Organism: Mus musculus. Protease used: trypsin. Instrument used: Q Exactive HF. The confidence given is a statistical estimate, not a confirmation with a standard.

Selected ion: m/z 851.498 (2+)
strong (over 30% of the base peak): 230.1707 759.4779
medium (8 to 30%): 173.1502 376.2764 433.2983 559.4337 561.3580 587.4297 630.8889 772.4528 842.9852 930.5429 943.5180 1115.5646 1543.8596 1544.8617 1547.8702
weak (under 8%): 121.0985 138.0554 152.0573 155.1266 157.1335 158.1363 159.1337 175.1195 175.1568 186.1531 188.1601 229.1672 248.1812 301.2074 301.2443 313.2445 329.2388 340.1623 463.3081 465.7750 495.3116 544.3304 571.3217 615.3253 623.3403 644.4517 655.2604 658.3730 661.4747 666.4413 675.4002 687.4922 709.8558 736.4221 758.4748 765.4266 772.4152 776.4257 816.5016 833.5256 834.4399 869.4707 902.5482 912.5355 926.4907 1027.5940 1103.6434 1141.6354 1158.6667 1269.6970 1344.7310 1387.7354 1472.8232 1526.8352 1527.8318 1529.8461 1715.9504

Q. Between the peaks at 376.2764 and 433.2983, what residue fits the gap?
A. It works out to 57.0219, which fits glycine (G) (residue mass 57.0215).

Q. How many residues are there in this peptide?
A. The peptide is 10 residues long.

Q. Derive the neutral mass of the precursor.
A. The value is 1700.981 Da, the product of (m/z − 1.00728) and 2.

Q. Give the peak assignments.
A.
| m/z | ion |
|---|---|
| 376.28 | y1 +K(+229.16) |
| 433.30 | y2 +G |
| 561.36 | y3 +Q |
| 675.40 | y4 +N |
| 772.45 | y5 +P |
| 943.52 | y7 +GN |
| 1115.56 | y9 +GD |
| 587.43 | b1 +(+229.16)-K(+229.16) |
| 644.45 | b2 +G |
| 759.48 | b3 +D |
| 816.50 | b4 +G |
| 930.54 | b5 +N |
| 465.78 | b5(2+) |
| 1027.59 | b6 +P |
| 1141.64 | b7 +N |
| 571.32 | b7(2+) |
| 1269.70 | b8 +Q |
| 544.33 | y3-NH3 |
| 658.37 | y4-NH3 |
| 869.47 | y6-NH3 |
| 926.49 | y7-NH3 |
| 912.54 | b5-H2O |
| 559.43 | a1 |
| 902.55 | a5 |
| 842.99 | precursor-NH3(2+) |
| 340.16 | int. PNQ |
| 230.17 | tag ion |

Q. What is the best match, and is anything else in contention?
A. (+229.16)-K(+229.16)GDGNPNQGK(+229.16) - very high

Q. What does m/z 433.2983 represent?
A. The peak at m/z 433.2983 belongs to y2, i.e. the last 2 residues (GK), charge 1+.

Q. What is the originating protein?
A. Ribosome-binding protein 1 (Rrbp1, Q99PL5), residues 722 to 731.

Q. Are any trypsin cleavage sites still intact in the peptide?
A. Total missed: 1 (after K1).

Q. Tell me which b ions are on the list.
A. b1, b2, b3, b4, b5, b6, b7 and b8.